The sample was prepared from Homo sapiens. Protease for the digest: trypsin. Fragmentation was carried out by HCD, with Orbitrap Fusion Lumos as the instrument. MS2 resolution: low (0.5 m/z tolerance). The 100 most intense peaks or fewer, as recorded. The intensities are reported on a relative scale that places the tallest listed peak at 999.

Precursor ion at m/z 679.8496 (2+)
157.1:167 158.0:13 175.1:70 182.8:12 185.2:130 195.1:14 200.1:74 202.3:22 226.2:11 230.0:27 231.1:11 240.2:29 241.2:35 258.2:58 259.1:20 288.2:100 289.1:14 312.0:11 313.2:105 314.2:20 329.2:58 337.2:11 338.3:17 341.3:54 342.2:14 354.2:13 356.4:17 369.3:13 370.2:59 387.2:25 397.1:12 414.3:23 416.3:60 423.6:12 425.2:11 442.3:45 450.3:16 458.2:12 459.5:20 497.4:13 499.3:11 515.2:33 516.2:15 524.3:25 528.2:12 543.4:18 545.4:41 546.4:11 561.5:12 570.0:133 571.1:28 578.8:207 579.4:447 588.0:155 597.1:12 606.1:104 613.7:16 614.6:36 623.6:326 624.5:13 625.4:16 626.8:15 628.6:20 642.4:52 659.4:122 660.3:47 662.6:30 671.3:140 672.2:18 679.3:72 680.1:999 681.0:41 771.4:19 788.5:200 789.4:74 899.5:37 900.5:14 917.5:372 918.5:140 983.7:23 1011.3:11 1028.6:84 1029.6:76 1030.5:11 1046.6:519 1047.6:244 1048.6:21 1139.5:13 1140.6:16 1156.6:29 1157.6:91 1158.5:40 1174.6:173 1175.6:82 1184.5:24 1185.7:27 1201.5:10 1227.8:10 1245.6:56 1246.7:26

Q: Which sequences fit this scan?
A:
  LAQEEENEKLR (99%)

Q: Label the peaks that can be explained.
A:
- 175.1: y1+
- 288.2: y2+
- 416.3: y3+
- 545.4: y4+
- 659.4: y5+
- 788.5: y6+
- 917.5: y7+
- 1046.6: y8+
- 1174.6: y9+
- 588.0: y9++
- 1245.6: y10+
- 623.6: y10++
- 185.2: b2+
- 313.2: b3+
- 442.3: b4+
- 1184.5: b10+
- 642.4: y5-NH3+
- 771.4: y6-NH3+
- 899.5: y7-H2O+
- 1028.6: y8-H2O+
- 1157.6: y9-NH3+
- 578.8: y9-H2O++
- 1227.8: y10-H2O+
- 425.2: b4-NH3+
- 157.1: a2+
- 414.3: a4+
- 546.4: y4+ iso1
- 660.3: y5+ iso1
- 789.4: y6+ iso1
- 918.5: y7+ iso1
- 1047.6: y8+ iso1
- 1158.5: y9-NH3+ iso1
- 1175.6: y9+ iso1
- 1246.7: y10+ iso1

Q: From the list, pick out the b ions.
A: b2, b3, b4 and b10.

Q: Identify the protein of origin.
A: Ankyrin repeat domain-containing protein 2 (ANKRD2, Q9GZV1), residues 49 to 59.

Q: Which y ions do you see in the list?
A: y1, y2, y3, y4, y5, y6, y7, y8, y9 and y10.

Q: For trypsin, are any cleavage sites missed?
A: 1, namely after K9.